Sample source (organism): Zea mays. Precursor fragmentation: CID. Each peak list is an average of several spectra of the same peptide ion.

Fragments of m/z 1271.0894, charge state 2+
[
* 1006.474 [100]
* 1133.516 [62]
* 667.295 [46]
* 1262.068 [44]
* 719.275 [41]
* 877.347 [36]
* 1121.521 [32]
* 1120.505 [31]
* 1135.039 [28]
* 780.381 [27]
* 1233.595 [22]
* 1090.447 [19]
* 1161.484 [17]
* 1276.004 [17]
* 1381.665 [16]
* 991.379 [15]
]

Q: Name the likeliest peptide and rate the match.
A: {"SSTPC(+57.02)WGTGGVAFLNPEINYNEK": 0.99}

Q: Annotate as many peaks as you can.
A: 667.30 y5, 719.28 b6, 780.38 y6, 877.35 b8, 991.38 b10, 1006.47 y8, 1090.45 b11, 1120.51 y9, 1121.52 y9 13C, 1133.52 y20^2, 1161.48 b12, 1233.60 y10, 1262.07 p-H2O^2

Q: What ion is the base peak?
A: The ion y8 accounts for m/z 1006.474: the last 8 residues (PEINYNEK), charge 1+.

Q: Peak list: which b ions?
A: b6, b8, b10, b11 and b12.

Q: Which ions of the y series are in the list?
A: y5, y6, y8, y9, y10 and y20.